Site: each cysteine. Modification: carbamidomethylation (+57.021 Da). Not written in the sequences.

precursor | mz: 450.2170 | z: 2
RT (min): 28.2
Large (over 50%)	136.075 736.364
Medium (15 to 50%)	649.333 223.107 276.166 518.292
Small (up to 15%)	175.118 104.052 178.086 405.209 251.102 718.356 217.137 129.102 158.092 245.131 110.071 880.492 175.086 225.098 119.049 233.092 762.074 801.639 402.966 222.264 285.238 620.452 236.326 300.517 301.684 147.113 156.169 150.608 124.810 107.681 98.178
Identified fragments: y1 = 175.118, y2 = 276.166, y3 = 405.209, y4 = 518.292, y5 = 649.333, y6 = 736.364, b2 = 251.102, y1-NH3 = 158.092, y6-H2O = 718.356, b2-H2O = 233.092, a2 = 223.107, internal ML-CO = 217.137, internal ML = 245.131, immonium M = 104.052, immonium Y = 136.075
Best candidate: YSMLETR
Est. probability: 0.99
Alternative assignments: -
PTMs: none; Monoisotopic mass: 898.4219 Da; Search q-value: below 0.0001; Protein: Alpha-2-macroglobulin domain protein (Fjoh_1529, A5FJR3); Observed mass: 898.419 Da

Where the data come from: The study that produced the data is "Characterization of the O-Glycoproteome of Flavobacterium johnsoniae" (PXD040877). Organism(s): Flavobacterium johnsoniae UW101. Sample conditions: strain: UW101; extract: SDS-PAGE gel bands, trypsin digest. Enzyme: trypsin. These spectra were measured on Orbitrap Fusion Lumos.